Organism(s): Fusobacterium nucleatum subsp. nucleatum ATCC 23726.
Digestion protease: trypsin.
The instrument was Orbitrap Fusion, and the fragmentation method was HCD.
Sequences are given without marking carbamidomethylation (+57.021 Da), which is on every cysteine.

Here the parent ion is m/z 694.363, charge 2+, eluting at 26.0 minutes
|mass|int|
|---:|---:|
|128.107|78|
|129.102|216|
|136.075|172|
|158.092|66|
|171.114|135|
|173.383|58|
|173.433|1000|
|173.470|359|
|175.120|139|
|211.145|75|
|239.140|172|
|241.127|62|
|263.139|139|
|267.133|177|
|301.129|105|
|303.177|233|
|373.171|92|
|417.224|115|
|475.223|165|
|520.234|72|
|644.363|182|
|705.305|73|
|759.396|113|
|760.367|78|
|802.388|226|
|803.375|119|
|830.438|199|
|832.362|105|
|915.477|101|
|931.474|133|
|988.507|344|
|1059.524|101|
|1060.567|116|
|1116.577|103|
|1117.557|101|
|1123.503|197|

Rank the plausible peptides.
1) LGTGAGTADIENLR (confidence 0.99)

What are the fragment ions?
158.092 (y1-NH3), 171.114 (b2), 175.120 (y1), 644.363 (y5), 759.396 (y6), 830.438 (y7), 931.474 (y8), 988.507 (y9), 1059.524 (y10), 1116.577 (y11)

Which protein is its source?
Hep/Hag repeat protein (HMPREF0397_0351, D5RAW6), residues 340 to 353.

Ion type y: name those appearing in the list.
y1, y5, y6, y7, y8, y9, y10 and y11.

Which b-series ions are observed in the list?
b2.